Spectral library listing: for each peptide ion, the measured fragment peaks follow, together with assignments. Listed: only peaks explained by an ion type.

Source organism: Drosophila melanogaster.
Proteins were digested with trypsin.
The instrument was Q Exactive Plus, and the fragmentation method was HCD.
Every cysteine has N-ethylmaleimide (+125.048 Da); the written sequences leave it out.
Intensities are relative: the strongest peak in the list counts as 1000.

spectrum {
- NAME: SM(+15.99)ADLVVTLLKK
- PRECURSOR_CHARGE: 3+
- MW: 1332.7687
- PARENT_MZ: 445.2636
  peak_mz abundance       ion
=============================
  104.053       128     imm M
  129.102       902   y1-H2O+
  130.087       200   y1-NH3+
  147.113       291       y1+
  171.077       157 b2-CH4SO+
  235.075       339       b2+
  275.208       456       y2+
  300.155       272 internal-ADL
  301.716       209      y5++
  328.223        99 internal-TLL
  351.250       221      y6++
  388.292       318       y3+
  399.225       101 internal-ADLV
  403.129       159   b4-H2O+
  421.139       340       b4+
  423.931       214 precursor-CH4SO+++
  470.224       125 b5-CH4SO+
  501.377       394       y4+
  506.229       142       a5+
  516.212       175   b5-H2O+
  534.223       445       b5+
  550.359       257     y10++
  569.295       158 b6-CH4SO+
  602.424      1000       y5+
  633.291       295       b6+
  701.492       844       y6+
  800.561       201       y7+
}
Confidence: very strong

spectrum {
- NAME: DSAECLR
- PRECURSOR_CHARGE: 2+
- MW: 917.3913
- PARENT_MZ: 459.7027
  peak_mz abundance       ion
=============================
   84.045       163 imm E-H2O
   86.097      1000   imm L/I
   88.040       339       a1+
  102.055       246     imm E
  175.071       775       a2+
  175.119       507       y1+
  185.056       450   b2-H2O+
  203.066       410       b2+
  256.093       368   b3-H2O+
  288.203        88       y2+
  516.261       606       y3+
  627.292       124   y4-H2O+
  645.303       953       y4+
  716.340       829       y5+
}
Confidence: very strong

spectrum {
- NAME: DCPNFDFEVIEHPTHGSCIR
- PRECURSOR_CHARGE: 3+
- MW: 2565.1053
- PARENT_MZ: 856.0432
  peak_mz abundance       ion
=============================
  212.103       524 internal-PN
  270.193       129   y2-H2O+
  316.096       707       a2+
  344.091       303       b2+
  359.172       133 internal-PNF
  474.200       176 internal-PNFD
  498.241       149      y8++
  566.771       156      y9++
  631.292        83     y10++
  660.313       116       y5+
  687.834       203     y11++
  737.367       235     y12++
  741.682       883    y18+++
  750.306        85 internal-PNFDFE
  797.370       100       y6+
  801.887       268     y13++
  875.423       473     y14++
  932.936       567     y15++
  995.473       715       y8+
 1006.469       725     y16++
 1054.980        92 y17-NH3++
 1063.492       417     y17++
 1103.506       129 y18-NH3++
 1112.018      1000     y18++
 1132.532       247       y9+
 1261.571       156      y10+
 1374.658       151      y11+
}
Confidence: very strong